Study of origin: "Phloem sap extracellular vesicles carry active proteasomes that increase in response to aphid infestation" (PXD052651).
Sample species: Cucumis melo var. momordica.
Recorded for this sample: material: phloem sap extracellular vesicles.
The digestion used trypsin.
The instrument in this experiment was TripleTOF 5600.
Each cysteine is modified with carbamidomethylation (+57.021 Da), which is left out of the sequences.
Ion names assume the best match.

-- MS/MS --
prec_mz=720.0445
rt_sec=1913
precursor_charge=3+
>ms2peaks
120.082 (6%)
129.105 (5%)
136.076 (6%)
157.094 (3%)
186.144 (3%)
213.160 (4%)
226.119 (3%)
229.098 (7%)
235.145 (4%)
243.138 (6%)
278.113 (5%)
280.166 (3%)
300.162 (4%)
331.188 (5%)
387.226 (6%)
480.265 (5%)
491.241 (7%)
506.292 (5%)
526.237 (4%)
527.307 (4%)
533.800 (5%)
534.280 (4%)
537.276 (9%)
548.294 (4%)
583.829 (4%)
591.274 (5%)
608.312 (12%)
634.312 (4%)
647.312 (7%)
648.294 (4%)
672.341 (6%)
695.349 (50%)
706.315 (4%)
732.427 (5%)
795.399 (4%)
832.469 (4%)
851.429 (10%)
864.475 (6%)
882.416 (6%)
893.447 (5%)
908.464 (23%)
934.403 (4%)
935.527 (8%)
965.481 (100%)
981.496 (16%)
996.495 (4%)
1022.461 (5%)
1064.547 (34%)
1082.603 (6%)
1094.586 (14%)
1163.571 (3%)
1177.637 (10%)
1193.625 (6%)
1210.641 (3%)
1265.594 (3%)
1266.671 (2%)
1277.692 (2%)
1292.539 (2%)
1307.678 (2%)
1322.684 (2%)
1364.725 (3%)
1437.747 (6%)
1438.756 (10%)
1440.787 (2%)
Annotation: 480.265 is y4; 537.276 is y5 +G; 608.312 is y6 +A; 695.349 is y7 +S; 851.429 is y9 +GV; 908.464 is y10 +G; 965.481 is y11 +G; 1064.547 is y12 +V; 1177.637 is y13 +I; 591.274 is b5; 981.496 is b8 +KYV; 1094.586 is b9 +I; 1307.678 is b12 +VGG; 1364.725 is b13 +G; 300.162 is y3-17; 213.160 is internal VI; 120.082 is imm. F; 136.076 is imm. Y
Sequences that fit: {"[+42.0106]-ADKSFKYVIVGGGVSAGYAAR": 0.95}
Chemical formula: C98H152N26O29; Calculated monoisotopic mass: 2157.1219 Da; Explained intensity: 61%; Cleavages seen: 11 of 20; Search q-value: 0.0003; Species: Cucumis melo